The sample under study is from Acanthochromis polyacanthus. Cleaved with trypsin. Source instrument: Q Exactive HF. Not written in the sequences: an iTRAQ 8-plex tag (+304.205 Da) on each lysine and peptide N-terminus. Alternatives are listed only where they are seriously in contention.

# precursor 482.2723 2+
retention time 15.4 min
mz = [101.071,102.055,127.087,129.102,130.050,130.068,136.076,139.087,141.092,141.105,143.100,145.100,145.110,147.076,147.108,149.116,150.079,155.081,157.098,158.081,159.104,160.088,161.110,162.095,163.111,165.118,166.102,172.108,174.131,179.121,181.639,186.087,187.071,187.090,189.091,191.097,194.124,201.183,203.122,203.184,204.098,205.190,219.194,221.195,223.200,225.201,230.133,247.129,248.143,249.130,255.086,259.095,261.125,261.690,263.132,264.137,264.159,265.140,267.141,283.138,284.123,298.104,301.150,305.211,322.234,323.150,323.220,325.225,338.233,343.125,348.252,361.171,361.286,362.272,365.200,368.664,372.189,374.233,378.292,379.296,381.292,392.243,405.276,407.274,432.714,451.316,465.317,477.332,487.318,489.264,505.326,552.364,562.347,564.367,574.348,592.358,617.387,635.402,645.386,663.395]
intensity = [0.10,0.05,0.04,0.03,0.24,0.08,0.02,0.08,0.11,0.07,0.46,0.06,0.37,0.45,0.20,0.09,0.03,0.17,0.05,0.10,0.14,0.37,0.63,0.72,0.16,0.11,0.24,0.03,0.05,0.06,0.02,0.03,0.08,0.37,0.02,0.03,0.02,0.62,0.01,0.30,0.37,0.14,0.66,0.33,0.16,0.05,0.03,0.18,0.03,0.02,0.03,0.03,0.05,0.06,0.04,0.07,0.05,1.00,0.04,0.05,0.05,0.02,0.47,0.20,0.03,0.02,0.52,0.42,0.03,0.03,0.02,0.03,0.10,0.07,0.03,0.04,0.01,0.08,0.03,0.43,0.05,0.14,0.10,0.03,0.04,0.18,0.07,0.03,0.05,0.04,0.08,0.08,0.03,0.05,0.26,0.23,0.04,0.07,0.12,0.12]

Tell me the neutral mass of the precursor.
(m/z − 1.00728) × 2 = 962.530 Da.

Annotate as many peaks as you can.
147.076 y_1 +Q; 204.098 y_2 +G; 301.150 y_3 +P; 372.189 y_4 +A; 392.243 b_1 +S; 505.326 b_2 +L; 592.358 b_3 +S; 663.395 b_4 +A; 130.050 y_1-NH3; 186.087 y_2-H2O; 187.071 y_2-NH3; 283.138 y_3-H2O; 284.123 y_3-NH3; 487.318 b_2-H2O; 574.348 b_3-H2O; 645.386 b_4-H2O; 477.332 a_2; 564.367 a_3; 635.402 a_4; 101.071 Q immonium; 305.211 whole tag

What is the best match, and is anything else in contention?
- SLSAPGQ: secure, 99%

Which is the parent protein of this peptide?
Actin-related protein 2/3 complex subunit 3 (A0A3Q1FLW9), residues 149 to 155.